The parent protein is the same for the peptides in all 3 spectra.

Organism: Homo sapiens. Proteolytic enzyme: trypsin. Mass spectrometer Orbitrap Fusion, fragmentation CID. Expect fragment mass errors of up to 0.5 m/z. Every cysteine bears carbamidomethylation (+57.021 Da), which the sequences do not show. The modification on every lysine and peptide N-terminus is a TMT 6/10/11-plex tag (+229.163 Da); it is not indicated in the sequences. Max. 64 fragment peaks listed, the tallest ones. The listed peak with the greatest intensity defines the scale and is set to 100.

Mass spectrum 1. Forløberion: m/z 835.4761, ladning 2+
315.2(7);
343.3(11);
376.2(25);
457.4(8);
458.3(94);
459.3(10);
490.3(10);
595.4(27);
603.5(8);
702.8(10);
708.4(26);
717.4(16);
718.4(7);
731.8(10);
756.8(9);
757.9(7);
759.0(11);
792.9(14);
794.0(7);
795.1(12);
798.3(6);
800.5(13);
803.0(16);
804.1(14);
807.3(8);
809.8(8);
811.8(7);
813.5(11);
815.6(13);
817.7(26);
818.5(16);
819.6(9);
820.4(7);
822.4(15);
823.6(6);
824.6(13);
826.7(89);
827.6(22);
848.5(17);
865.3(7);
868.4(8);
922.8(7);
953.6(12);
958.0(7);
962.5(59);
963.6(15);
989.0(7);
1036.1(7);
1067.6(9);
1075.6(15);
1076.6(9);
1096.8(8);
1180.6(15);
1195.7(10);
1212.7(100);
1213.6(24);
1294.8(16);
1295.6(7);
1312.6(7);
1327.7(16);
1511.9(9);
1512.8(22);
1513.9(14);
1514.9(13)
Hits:
- LDHINMNLNK - almost certain
Ion assignments: 1212.7 [y(8)]; 458.3 [b(2)]; 826.7 [p-H2O²⁺]; 962.5 [y(6)]; 595.4 [b(3)]; 708.4 [b(4)]; 376.2 [y(1)]; 1213.6 [y(8) isotope]; 848.5 [y(5)]; 1294.8 [b(9)]; 717.4 [y(4)]; 1327.7 [y(9)]; 1075.6 [y(7)]; 1180.6 [b(8)]; 963.6 [y(6) isotope]; 822.4 [b(5)]; 953.6 [b(6)]; 343.3 [b(1)]; 490.3 [y(2)]; 459.3 [b(2) isotope]; 1076.6 [y(7) isotope]; 1067.6 [b(7)]; 603.5 [y(3)]; 1295.6 [b(9) isotope]; 718.4 [y(4) isotope]; 315.2 [a(1)]; 823.6 [b(5) isotope]

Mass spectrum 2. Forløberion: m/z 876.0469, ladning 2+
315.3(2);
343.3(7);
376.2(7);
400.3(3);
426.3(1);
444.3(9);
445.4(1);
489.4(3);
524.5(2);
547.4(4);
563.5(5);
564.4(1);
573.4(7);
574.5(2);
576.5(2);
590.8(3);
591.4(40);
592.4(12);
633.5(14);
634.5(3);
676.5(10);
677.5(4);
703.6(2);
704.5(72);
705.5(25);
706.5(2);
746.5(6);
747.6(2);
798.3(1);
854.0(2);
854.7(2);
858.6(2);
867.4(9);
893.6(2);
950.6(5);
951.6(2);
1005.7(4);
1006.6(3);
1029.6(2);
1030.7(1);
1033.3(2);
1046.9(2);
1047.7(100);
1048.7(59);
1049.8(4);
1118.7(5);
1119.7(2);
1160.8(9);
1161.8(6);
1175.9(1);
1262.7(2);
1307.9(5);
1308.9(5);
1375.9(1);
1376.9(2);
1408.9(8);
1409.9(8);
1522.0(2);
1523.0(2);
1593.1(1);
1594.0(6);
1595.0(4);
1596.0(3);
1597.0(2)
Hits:
- LTFIPGFIGSLK - almost certain
Ion assignments: 1047.7 [y(8)]; 704.5 [b(4)]; 1048.7 [y(8) isotope]; 591.4 [b(3)]; 705.5 [b(4) isotope]; 633.5 [y(4)]; 592.4 [b(3) isotope]; 676.5 [a(4)]; 1160.8 [y(9)]; 444.3 [b(2)]; 867.4 [p-H2O²⁺]; 1409.9 [y(11) isotope]; 1408.9 [y(11)]; 376.2 [y(1)]; 343.3 [b(1)]; 573.4 [b(3)-H2O]; 1161.8 [y(9) isotope]; 746.5 [y(5)]; 950.6 [y(7)]; 1118.7 [b(8)]; 563.5 [a(3)]; 1307.9 [y(10)]; 1005.7 [b(7)]; 634.5 [y(4) isotope]; 489.4 [y(2)]; 1006.6 [b(7) isotope]; 576.5 [y(3)]; 1119.7 [b(8) isotope]; 1029.6 [y(8)-H2O]; 893.6 [y(6)]; 315.3 [a(1)]; 747.6 [y(5) isotope]; 951.6 [y(7) isotope]; 574.5 [b(3)-H2O isotope]; 858.6 [b(6)]; 426.3 [b(2)-H2O]; 1375.9 [b(11)]; 445.4 [b(2) isotope]

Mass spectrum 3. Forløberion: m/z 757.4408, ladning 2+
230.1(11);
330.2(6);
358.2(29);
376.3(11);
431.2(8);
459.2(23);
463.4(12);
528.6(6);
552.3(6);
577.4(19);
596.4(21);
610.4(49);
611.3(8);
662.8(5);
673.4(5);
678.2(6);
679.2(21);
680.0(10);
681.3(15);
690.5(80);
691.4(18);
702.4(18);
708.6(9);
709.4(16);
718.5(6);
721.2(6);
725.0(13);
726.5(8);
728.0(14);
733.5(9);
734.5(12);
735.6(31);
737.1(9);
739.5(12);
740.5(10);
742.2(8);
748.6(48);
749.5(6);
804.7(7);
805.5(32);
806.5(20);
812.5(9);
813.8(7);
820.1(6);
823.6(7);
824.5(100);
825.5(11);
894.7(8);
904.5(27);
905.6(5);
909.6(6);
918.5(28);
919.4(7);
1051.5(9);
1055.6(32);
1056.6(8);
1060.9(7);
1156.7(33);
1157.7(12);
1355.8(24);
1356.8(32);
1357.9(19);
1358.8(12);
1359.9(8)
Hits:
- QTHIDINSK - almost certain
Ion assignments: 824.5 [b(5)]; 690.5 [y(4)]; 748.6 [p-H2O²⁺]; 1156.7 [y(8)]; 1055.6 [y(7)]; 805.5 [y(5)]; 358.2 [b(1)]; 918.5 [y(6)]; 459.2 [b(2)]; 596.4 [b(3)]; 577.4 [y(3)]; 709.4 [b(4)]; 1157.7 [y(8) isotope]; 463.4 [y(2)]; 825.5 [b(5) isotope]; 376.3 [y(1)]; 1051.5 [b(7)]; 431.2 [a(2)]; 1056.6 [y(7) isotope]; 919.4 [y(6) isotope]; 528.6 [y(7)²⁺]; 330.2 [a(1)]; 909.6 [a(6)]; 673.4 [y(4)-NH3]

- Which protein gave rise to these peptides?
  Erbin (ERBIN, Q96RT1).

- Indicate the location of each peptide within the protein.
  LTFIPGFIGSLK (219-230), QTHIDINSK (686-694), LDHINMNLNK (760-769).

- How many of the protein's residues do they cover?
  31 of 1412 residues; coverage 2%.